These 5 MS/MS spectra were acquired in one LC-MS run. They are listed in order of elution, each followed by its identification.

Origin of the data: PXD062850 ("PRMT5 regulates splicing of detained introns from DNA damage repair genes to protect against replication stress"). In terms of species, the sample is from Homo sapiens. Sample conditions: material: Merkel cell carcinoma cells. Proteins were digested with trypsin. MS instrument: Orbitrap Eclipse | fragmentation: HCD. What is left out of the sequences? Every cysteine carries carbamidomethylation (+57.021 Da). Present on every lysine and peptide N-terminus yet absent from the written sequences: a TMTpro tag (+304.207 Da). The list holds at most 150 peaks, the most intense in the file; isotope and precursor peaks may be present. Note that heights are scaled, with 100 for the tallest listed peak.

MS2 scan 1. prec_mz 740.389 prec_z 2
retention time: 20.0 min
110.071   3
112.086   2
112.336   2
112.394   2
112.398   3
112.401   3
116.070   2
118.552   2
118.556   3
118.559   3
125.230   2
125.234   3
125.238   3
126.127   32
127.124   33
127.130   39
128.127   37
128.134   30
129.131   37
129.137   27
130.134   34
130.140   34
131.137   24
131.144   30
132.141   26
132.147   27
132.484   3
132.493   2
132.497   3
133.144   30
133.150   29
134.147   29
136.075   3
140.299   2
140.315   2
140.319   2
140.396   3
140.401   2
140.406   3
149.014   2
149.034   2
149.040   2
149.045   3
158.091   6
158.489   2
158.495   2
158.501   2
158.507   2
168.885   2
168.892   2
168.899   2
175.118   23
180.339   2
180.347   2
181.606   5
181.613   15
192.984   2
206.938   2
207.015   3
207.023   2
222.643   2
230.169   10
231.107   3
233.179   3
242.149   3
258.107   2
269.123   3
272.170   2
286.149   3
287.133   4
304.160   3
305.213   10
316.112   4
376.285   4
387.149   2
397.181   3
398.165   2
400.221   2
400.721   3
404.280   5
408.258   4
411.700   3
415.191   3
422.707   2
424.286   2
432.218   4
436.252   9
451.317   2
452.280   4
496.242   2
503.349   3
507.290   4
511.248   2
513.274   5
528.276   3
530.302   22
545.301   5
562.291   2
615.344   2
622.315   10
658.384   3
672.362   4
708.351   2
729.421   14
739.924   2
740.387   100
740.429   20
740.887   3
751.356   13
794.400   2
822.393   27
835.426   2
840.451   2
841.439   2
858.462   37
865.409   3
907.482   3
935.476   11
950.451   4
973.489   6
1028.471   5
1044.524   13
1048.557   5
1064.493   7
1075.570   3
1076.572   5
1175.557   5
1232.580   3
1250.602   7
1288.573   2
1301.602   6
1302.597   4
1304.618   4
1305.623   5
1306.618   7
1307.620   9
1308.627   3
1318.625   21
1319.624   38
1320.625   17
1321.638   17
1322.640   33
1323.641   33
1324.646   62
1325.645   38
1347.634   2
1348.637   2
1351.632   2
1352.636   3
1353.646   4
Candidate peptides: {"MADEAILQER": "99%"}
Peak labels: parent++ (740.387) | tag reporter (127.130) | y7 (858.462) | tag reporter (128.127) | tag reporter (129.131) | tag reporter (130.134) | tag reporter (130.140) | tag reporter (127.124) | tag reporter (126.127) | tag reporter (131.144) | tag reporter (133.144) | tag reporter (128.134) | tag reporter (133.150) | tag reporter (134.147) | tag reporter (132.147) | tag reporter (129.137) | b5 (822.393) | tag reporter (132.141) | tag reporter (131.137) | y1 (175.118) | y6 (729.421) | b4 (751.356) | y9 (1044.524) | b6 (935.476) | b3 (622.315) | intact tag (305.213) | b1 (436.252) | y1-NH3 (158.091) | y8 (973.489) | y4 (545.301) | b7 (1048.557) | y2-NH3 (287.133) | a1 (408.258) | b2 (507.290) | int. ADE (316.112) | y3 (432.218) | parent++ 13C (740.887) | y4-NH3 (528.276) | y3-NH3 (415.191) | y5 (658.384) | y2-H2O (286.149) | y2 (304.160) | a6 (907.482) | int. ADEA (387.149) | a5 (794.400) | immonium R-NH3 (112.086) | y7-NH3 (841.439) | y7-H2O (840.451)

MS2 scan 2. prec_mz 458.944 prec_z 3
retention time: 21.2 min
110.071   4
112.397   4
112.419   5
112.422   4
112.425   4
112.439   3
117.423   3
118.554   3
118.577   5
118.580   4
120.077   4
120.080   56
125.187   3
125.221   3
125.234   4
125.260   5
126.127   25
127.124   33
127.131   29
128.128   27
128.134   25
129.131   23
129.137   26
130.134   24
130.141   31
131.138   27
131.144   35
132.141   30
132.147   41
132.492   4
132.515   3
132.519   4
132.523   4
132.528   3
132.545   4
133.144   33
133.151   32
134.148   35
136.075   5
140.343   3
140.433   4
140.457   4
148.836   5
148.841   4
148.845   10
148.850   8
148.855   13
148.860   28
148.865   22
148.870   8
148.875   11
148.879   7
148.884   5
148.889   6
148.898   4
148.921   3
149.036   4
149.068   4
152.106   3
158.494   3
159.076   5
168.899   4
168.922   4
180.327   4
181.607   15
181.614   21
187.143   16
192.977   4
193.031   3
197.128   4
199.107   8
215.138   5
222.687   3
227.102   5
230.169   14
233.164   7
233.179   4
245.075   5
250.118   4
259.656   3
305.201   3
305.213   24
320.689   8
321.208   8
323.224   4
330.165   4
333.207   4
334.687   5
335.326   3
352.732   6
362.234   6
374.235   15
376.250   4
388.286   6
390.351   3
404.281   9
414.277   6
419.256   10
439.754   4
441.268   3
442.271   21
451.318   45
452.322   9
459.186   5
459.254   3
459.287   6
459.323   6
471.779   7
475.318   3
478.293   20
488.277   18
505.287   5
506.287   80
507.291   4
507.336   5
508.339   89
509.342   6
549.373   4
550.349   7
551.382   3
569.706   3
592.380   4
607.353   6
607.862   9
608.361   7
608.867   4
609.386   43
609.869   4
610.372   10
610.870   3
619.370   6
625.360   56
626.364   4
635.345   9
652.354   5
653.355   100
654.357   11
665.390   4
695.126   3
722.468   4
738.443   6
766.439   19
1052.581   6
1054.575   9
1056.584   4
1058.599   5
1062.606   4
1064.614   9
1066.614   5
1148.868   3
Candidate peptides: {"GGSFLTGK": "99%"}
Peak labels: b4 (653.355) | y2 (508.339) | b3 (506.287) | immonium F (120.080) | a4 (625.360) | y1 (451.318) | y3 (609.386) | tag reporter (132.147) | tag reporter (134.148) | tag reporter (131.144) | tag reporter (127.124) | tag reporter (133.144) | tag reporter (133.151) | tag reporter (130.141) | tag reporter (132.141) | tag reporter (127.131) | tag reporter (128.128) | tag reporter (131.138) | tag reporter (129.137) | tag reporter (126.127) | tag reporter (128.134) | tag reporter (130.134) | intact tag (305.213) | tag reporter (129.131) | a3 (478.293) | b5 (766.439) | b3-H2O (488.277) | int. LT-CO (187.143) | b4 13C (654.357) | b2 (419.256) | b4-H2O (635.345) | y1 13C (452.322) | y2 13C (509.342) | y4-H2O++ (352.732) | b1 (362.234) | a5 (738.443) | int. LT (215.138) | int. TG (159.076) | a4 13C (626.364) | b3 13C (507.291) | y4 (722.468) | int. LT-H2O (197.128)

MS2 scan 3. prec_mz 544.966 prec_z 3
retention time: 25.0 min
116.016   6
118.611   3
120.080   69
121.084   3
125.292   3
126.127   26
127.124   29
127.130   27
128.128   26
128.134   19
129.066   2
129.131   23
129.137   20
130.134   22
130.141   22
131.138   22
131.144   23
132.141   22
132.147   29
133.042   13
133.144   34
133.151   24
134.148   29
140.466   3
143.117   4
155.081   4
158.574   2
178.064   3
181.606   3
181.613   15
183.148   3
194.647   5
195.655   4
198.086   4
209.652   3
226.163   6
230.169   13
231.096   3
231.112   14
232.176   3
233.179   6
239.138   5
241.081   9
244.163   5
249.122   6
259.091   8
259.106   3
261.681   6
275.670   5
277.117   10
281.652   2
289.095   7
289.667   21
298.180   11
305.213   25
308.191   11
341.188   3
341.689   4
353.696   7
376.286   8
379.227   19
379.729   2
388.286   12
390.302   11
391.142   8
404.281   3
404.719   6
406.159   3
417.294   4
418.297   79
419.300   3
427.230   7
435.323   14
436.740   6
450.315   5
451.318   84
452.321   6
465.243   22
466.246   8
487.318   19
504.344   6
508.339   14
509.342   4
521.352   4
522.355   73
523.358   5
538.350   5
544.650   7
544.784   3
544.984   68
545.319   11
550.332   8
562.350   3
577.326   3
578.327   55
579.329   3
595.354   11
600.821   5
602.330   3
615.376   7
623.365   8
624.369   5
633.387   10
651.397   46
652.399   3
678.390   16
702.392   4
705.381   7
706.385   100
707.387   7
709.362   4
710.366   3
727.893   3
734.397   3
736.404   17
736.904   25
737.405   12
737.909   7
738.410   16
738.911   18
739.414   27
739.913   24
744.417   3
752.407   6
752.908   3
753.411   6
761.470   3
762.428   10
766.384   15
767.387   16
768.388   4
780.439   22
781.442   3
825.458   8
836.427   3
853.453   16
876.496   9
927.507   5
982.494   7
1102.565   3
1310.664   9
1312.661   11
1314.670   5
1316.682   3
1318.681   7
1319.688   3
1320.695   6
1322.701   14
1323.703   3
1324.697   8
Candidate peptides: {"LCQFEEAK": "99%"}
Peak labels: b3 (706.385) | y1 (451.318) | b1 (418.297) | y2 (522.355) | immonium F (120.080) | b2 (578.327) | y3 (651.397) | tag reporter (133.144) | tag reporter (134.148) | tag reporter (127.124) | tag reporter (132.147) | tag reporter (127.130) | tag reporter (128.128) | tag reporter (126.127) | intact tag (305.213) | tag reporter (133.151) | tag reporter (129.131) | tag reporter (131.144) | tag reporter (132.141) | tag reporter (130.141) | tag reporter (130.134) | y4 (780.439) | tag reporter (131.138) | tag reporter (129.137) | tag reporter (128.134) | b4 (853.453) | a3 (678.390) | immonium C(cam) (133.042) | a1 (390.302) | int. FE (277.117) | y3-H2O (633.387) | y4-H2O (762.428) | int. EE-H2O (241.081) | a4 (825.458) | a2 (550.332) | int. EE (259.091) | b3 13C (707.387) | b5 (982.494) | int. CQ (289.095) | y2++ (261.681) | int. FE-CO (249.122) | y1++ (226.163) | y1 13C (452.321) | y2-H2O (504.344) | y2 13C (523.358) | y5 (927.507) | int. EE-CO (231.096) | b2 13C (579.329) | int. FE-H2O (259.106) | y3 13C (652.399) | b4-NH3 (836.427) | b1 13C (419.300) | int. FEE (406.159) | immonium F 13C (121.084) | y4 13C (781.442)

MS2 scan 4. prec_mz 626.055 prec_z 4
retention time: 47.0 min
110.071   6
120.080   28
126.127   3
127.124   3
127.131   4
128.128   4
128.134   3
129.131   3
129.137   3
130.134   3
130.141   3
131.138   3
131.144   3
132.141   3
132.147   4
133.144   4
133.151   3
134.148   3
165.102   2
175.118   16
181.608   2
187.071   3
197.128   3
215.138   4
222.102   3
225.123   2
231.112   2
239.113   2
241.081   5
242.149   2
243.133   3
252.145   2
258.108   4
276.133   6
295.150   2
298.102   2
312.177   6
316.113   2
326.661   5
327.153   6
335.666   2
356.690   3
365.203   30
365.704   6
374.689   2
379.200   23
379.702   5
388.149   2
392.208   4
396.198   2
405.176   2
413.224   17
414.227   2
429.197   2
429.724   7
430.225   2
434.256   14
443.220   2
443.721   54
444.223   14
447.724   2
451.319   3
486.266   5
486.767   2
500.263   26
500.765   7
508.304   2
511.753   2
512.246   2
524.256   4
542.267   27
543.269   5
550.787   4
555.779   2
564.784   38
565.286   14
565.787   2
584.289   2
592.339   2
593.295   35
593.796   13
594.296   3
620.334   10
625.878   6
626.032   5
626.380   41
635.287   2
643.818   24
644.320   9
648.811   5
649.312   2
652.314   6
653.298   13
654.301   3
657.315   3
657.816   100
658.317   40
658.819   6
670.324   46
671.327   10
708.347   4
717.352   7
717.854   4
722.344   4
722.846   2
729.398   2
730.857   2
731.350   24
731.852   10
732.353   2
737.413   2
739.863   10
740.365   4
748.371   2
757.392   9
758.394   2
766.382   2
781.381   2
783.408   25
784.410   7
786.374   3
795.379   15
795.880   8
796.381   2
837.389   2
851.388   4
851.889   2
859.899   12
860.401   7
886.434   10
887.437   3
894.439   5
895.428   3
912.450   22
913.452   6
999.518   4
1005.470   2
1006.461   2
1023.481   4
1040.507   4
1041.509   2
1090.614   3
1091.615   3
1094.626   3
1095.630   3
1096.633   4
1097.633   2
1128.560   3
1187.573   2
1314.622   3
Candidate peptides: {"EWHELEGEFQELQETHR": "99%"}
Peak labels: b8++ (657.816) | b4++ (443.721) | y5 (670.324) | b8++ 13C (658.317) | b6++ (564.784) | b7++ (593.295) | immonium F (120.080) | y4 (542.267) | b5++ (500.263) | y6 (783.408) | b9++ (731.350) | b3++ (379.200) | y7 (912.450) | y3 (413.224) | y1 (175.118) | b10++ (795.379) | b4++ 13C (444.223) | b6++ 13C (565.286) | b1 (434.256) | y5-NH3 (653.298) | b7++ 13C (593.796) | b11++ (859.899) | b9++ 13C (731.852) | b4 (886.434) | y5 13C (671.327) | b2 (620.334) | b3 (757.392) | b10++ 13C (795.880) | y6 13C (784.410) | b5++ 13C (500.765) | b11++ 13C (860.401) | b8++ 13C2 (658.819) | y2 (312.177) | y7 13C (913.452) | immonium H (110.071) | y5-H2O (652.314) | int. FQ (276.133) | y5-NH3++ (327.153) | b3++ 13C (379.702) | y5-H2O++ (326.661) | b8-H2O++ (648.811) | y4 13C (543.269) | y7-H2O (894.439) | b5 (999.518) | int. EL-CO (215.138) | y8 (1040.507) | y8-NH3 (1023.481) | tag reporter (127.131) | tag reporter (132.147) | int. QE (258.108) | y6++ (392.208) | tag reporter (128.128) | y4-H2O (524.256) | b11-NH3++ (851.388) | b9-H2O++ (722.344) | tag reporter (133.144) | b8 (1314.622) | tag reporter (131.144) | tag reporter (133.151) | tag reporter (126.127) | y7-NH3 (895.428) | b6 (1128.560) | tag reporter (127.124) | tag reporter (130.134) | tag reporter (129.137) | int. EL (243.133) | b7++ 13C2 (594.296) | b4 13C (887.437) | tag reporter (130.141) | tag reporter (134.148) | tag reporter (132.141) | tag reporter (129.131) | int. EG (187.071) | y5-NH3 13C (654.301) | tag reporter (131.138) | b10-H2O++ (786.374) | tag reporter (128.134) | a3 (729.398) | int. EFQ (405.176) | y9 (1187.573) | b3 13C (758.394) | int. EL-H2O (225.123) | b9-H2O++ 13C (722.846) | b8-H2O++ 13C (649.312) | y3-NH3 (396.198) | y6-NH3 (766.382) | b9++ 13C2 (732.353) | y3 13C (414.227) | int. LQ (242.149) | int. EGE-H2O (298.102) | b6-H2O++ (555.779) | y5++ (335.666) | y2-NH3 (295.150) | y8-NH3++ (512.246) | y7-H2O++ (447.724) | b11-NH3++ 13C (851.889) | a2 (592.339) | y8 13C (1041.509) | int. EGE (316.113) | int. TH (239.113) | b10++ 13C2 (796.381) | int. ELEG (429.197) | b6++ 13C2 (565.787) | b7-H2O++ (584.289) | y8-H2O++ (511.753)

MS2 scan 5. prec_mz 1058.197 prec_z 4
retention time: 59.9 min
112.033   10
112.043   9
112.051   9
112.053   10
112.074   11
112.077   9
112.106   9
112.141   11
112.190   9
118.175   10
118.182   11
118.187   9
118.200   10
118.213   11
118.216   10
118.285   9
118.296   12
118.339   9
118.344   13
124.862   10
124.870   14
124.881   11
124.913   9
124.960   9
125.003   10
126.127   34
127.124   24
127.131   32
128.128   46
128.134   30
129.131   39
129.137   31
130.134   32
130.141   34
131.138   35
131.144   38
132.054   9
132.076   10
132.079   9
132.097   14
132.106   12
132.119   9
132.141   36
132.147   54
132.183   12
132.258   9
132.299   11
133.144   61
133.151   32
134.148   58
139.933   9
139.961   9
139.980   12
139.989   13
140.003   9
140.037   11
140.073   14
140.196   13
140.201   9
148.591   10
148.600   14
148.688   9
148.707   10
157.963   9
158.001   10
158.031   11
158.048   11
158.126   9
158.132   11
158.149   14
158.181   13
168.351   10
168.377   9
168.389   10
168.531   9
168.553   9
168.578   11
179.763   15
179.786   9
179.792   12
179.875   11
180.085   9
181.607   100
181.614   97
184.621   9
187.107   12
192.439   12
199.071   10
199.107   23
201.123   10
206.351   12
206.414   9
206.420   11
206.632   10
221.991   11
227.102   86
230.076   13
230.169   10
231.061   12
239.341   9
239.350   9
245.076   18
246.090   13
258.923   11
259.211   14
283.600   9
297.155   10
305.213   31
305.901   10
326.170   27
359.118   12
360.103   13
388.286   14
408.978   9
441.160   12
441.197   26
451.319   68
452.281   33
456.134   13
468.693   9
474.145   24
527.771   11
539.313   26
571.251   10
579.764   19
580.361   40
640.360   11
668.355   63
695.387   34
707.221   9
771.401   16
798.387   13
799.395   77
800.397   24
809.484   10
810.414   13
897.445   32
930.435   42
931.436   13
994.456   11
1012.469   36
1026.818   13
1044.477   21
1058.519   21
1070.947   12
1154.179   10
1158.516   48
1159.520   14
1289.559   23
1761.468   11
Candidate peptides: {"FSEMMNNMGGDEDVDLPEVDGADDDSQDSDDEK": "90%"}
Peak labels: b4 (799.395) | y1 (451.319) | b3 (668.355) | tag reporter (133.144) | tag reporter (134.148) | tag reporter (132.147) | b7 (1158.516) | tag reporter (128.128) | b5 (930.435) | y2 (580.361) | tag reporter (129.131) | tag reporter (131.144) | tag reporter (132.141) | y6 (1012.469) | tag reporter (131.138) | y3 (695.387) | tag reporter (130.141) | tag reporter (126.127) | b1 (452.281) | y5 (897.445) | tag reporter (130.134) | tag reporter (133.151) | tag reporter (127.131) | tag reporter (129.137) | intact tag (305.213) | tag reporter (128.134) | int. DLP (326.170) | b2 (539.313) | int. PEVD (441.197) | b4 13C (800.397) | tag reporter (127.124) | b8 (1289.559) | b6 (1044.477) | a4 (771.401) | b7 13C (1159.520) | b5 13C (931.436) | int. GGD (230.076) | int. DED (360.103) | y4 (810.414) | int. MGG (246.090) | y17++ (1070.947) | int. GGDE (359.118) | y6-H2O (994.456) | a3 (640.360)